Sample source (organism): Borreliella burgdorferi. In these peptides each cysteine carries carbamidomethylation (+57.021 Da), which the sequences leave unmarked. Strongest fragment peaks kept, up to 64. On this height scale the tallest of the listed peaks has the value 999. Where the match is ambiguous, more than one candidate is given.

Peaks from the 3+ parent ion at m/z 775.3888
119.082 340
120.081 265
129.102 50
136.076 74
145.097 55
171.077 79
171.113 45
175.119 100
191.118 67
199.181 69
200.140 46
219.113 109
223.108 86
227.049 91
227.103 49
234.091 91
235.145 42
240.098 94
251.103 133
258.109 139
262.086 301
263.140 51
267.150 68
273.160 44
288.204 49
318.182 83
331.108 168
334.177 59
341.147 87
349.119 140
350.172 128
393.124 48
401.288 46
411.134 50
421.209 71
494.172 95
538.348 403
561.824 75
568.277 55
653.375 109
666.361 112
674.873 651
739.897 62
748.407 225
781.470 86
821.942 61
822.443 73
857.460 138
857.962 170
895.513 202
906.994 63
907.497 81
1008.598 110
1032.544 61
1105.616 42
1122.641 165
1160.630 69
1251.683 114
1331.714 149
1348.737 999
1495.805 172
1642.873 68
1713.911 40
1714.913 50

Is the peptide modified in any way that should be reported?
No, nothing to report.

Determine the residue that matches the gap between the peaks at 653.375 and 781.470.
The difference is 128.095, which corresponds to lysine (K), residue mass 128.095.

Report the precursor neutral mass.
Subtract 1.00728 from the m/z and multiply the result by 3: 2323.145 Da.

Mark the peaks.
- 120.081: immonium F
- 136.076: immonium Y
- 171.113: internal VA
- 175.119: y1
- 191.118: internal AF-CO
- 219.113: internal AF
- 223.108: internal SY-CO
- 227.103: internal PE
- 234.091: a2
- 235.145: internal YV-CO
- 251.103: internal SY
- 262.086: b2
- 263.140: internal YV
- 288.204: y2
- 318.182: y5-H2O^2
- 331.108: b3-H2O
- 334.177: internal YVA
- 341.147: internal PEN
- 349.119: b3
- 350.172: internal SYV
- 393.124: internal CSY-H2O
- 401.288: y3
- 411.134: internal CSY
- 421.209: internal SYVA
- 494.172: b4-H2O
- 538.348: y4
- 561.824: y9^2
- 568.277: internal PENLN
- 653.375: y5
- 666.361: y11-NH3^2
- 674.873: y11^2
- 739.897: y12-NH3^2
- 748.407: y12^2
- 781.470: y6
- 821.942: y13^2
- 822.443: y13^2+i
- 857.460: y14^2
- 857.962: y14^2+i
- 895.513: y7
- 906.994: y15^2
- 907.497: y15^2+i
- 1008.598: y8
- 1105.616: y9-NH3
- 1122.641: y9
- 1251.683: y10
- 1331.714: y11-NH3
- 1348.737: y11
- 1495.805: y12
- 1642.873: y13
- 1713.911: y14
- 1714.913: y14+i

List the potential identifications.
TCSYVAFFPENLNKDHLLR
Chance of being right: 0.99
Lower-ranked matches: none

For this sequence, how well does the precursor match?
Using the theoretical m/z of 775.3879, one obtains an error of +1.1 ppm.

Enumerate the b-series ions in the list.
b2 and b3.

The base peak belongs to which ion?
m/z 1348.737: y11, the last 11 residues (PENLNKDHLLR), charge 1+.